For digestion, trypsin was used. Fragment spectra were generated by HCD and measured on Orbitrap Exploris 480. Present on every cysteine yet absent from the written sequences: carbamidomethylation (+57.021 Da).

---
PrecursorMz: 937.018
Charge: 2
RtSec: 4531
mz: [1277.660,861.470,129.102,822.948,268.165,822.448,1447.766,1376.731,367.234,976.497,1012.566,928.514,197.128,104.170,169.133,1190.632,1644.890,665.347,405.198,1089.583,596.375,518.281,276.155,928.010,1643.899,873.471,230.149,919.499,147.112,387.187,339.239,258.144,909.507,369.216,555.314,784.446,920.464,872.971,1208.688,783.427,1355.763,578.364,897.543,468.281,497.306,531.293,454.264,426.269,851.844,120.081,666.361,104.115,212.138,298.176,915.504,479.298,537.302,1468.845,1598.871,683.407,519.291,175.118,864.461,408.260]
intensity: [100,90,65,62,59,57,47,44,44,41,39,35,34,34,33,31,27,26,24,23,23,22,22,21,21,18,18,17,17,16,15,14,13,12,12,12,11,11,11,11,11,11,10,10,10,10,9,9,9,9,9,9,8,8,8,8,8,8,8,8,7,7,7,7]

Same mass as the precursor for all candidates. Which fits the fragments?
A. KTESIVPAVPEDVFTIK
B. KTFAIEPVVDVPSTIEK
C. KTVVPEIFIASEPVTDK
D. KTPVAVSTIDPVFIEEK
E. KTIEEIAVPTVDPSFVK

Best fit: D

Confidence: 99%
Peak annotations:
m/z 1277.66: y11
m/z 861.47: y7
m/z 129.10: y1-H2O
m/z 822.95: y15²⁺ isotope
m/z 268.17: internal PVA
m/z 822.45: y15²⁺
m/z 1447.77: y13
m/z 1376.73: y12
m/z 367.23: internal PVAV
m/z 976.50: y8
m/z 1012.57: b10
m/z 928.51: p-NH3²⁺
m/z 197.13: internal PV
m/z 169.13: internal PV-CO
m/z 1190.63: y10
m/z 1644.89: y15 isotope
m/z 665.35: y5
m/z 405.20: y3
m/z 1089.58: y9
m/z 596.38: b6
m/z 518.28: y4
m/z 276.16: y2
m/z 928.01: p-H2O²⁺
m/z 1643.90: y15
m/z 873.47: y16²⁺ isotope
m/z 230.15: b2
m/z 147.11: y1
m/z 387.19: y3-H2O
m/z 258.14: y2-H2O
m/z 555.31: b11²⁺
m/z 872.97: y16²⁺
m/z 1208.69: b12
m/z 1355.76: b13
m/z 578.36: b6-H2O
m/z 897.54: b9
m/z 497.31: b5
m/z 454.26: internal PVAVS
m/z 426.27: b4
m/z 120.08: immonium F
m/z 212.14: b2-H2O
m/z 298.18: internal TPV
m/z 479.30: b5-H2O
m/z 1468.85: b14
m/z 683.41: b7
m/z 864.46: y16-NH3²⁺
m/z 408.26: b4-H2O